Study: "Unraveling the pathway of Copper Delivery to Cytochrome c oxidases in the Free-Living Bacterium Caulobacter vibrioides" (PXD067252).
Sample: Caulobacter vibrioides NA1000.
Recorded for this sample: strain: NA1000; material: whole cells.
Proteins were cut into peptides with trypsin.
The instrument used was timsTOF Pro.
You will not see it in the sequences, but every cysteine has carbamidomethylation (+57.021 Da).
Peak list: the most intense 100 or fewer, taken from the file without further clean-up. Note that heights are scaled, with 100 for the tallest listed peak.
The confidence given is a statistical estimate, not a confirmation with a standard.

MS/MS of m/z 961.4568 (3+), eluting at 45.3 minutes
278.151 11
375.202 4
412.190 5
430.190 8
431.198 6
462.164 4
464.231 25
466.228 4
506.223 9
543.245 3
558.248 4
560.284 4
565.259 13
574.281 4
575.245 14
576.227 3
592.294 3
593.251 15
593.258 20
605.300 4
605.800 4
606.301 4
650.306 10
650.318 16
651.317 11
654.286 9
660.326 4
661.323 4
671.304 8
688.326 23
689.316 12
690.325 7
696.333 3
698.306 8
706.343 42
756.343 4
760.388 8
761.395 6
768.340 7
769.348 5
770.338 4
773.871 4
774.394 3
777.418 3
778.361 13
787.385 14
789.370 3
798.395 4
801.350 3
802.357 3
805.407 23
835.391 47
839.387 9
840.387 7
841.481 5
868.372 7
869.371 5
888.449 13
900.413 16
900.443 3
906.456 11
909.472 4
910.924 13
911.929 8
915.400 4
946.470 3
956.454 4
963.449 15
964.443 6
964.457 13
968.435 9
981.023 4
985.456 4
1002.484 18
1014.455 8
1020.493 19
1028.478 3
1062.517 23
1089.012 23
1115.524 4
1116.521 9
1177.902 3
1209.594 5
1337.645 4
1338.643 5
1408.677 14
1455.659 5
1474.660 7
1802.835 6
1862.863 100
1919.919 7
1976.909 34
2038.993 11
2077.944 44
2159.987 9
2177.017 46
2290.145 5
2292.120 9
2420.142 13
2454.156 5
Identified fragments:
y2 +MK 278.151
y3 +W 464.231
y4 +W 650.318
y5 +Q 778.361
y6 +G 835.391
y7 +Q 963.449
y8 +V 1062.517
y9 +F 1209.594
y9^2+ 605.300
y10 +Q 1337.645
y11 +A 1408.677
y17 1862.863
y18 +N 1976.909
y19 +T 2077.944
y20 +V 2177.017
y20^2+ 1089.012
y21 +I 2290.145
b4 430.190
b5 +Y 593.258
b6 +I 706.343
b7 +V 805.407
b8 +T 906.456
b9 +N 1020.493
b15 1474.660
b19 1919.919
y11-NH3^2+ 696.333
y20-NH3 2159.987
b4-H2O 412.190
b5-H2O 575.245
b5-NH3 576.227
b6-H2O 688.326
b6-NH3 689.316
b7-H2O 787.385
b8-H2O 888.449
b9-H2O 1002.484
b18-H2O 1802.835
a5 565.259
a7 777.418
int QFV 375.202
int LNDY 506.223
int GQWW 558.248
y9^2+ isotope 605.800
y9^2+ 2nd isotope 606.301
y4 isotope 651.317
b6-NH3 isotope 690.325
y7 isotope 964.457
y10 isotope 1338.643
Sequence: SLNDYIVTNPGDGGAAQFVQGQWWMK [very strong]
Elemental formula: C130H188N34O39S | Calculated mass: 2881.3494 Da | Error: -0.3 ppm | Intensity explained: 70% | Bonds covered: 16 of 25 | Organism: Caulobacter vibrioides | Observed mass: 2881.349 Da